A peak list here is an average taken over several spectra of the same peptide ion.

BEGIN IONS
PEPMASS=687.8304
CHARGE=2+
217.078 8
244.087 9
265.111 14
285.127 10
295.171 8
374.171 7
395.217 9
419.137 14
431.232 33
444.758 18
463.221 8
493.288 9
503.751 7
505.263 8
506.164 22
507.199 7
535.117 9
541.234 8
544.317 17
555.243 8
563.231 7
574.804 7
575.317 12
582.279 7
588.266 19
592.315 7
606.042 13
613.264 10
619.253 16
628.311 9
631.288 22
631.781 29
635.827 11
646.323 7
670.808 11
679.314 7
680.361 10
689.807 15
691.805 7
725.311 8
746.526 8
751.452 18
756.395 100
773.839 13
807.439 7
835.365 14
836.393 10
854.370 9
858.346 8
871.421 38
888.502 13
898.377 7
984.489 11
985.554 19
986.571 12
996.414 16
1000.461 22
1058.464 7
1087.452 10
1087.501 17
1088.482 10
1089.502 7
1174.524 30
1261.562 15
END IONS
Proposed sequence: LSSSEDPDIHFK (prob. 99%)
Modified residues: none | Elemental formula: C60H91N15O22 | Theoretical neutral mass: 1373.6463 Da | Matched intensity: 43% | Bonds covered: 9 of 11 | Residues whose order the peaks leave open: P7-D8, F11-K12
Fragment assignments:
- 431.232: y3
- 544.317: y4
- 756.395: y6
- 871.421: y7
- 1000.461: y8
- 1087.501: y9
- 1174.524: y10
- 1261.562: y11
- 631.288: y11++
- 619.253: b6
- 541.234: b10++
- 854.370: y7-NH3
- 679.314: parent-NH3++
- 419.137: internal SSED
- 463.221: internal PDIH
- 631.781: y11++ isotope

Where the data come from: The sample was prepared from Zea mays. Fragmentation by CID.